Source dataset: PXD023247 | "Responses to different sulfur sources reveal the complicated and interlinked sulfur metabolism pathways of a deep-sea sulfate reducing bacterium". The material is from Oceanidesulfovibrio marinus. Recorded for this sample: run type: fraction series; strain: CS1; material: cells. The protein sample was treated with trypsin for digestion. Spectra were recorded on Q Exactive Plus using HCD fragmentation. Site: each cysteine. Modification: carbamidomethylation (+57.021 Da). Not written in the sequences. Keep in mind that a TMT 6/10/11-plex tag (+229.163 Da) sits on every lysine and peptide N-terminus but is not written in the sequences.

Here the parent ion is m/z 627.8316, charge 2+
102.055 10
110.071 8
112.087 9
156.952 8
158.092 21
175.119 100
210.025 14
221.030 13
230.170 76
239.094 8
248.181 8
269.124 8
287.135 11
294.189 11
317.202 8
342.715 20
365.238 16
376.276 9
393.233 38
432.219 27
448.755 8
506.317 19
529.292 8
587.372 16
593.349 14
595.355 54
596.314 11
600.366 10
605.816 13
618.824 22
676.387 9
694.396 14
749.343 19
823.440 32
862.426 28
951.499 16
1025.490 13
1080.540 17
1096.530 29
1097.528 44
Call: YLSTEQER, 0.99
Modified residues: only the fixed ones
Error: +2.5 ppm
Cleavages seen: 7 of 7
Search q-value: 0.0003
Protein: Choline dehydrogenase (betA, A0ABX6NM91)
Protein positions: 411-418
Species: Oceanidesulfovibrio marinus
Precursor neutral mass: 1253.649 Da
Residues whose order the peaks leave open: none
Fragment ions: y_1 175.119, cleaved tag 230.170, b_1 393.233, b_5 823.440, y_7 862.426, y_3 432.219, precursor-H2O²⁺ 618.824, y_1-NH3 158.092, y_6 749.343, b_2 506.317, b_7 1080.540, a_1 365.238, b_6 951.499, b_4 694.396, b_3 593.349, y_2-NH3 287.135, imm E 102.055, b_4-H2O 676.387, imm R-NH3 112.087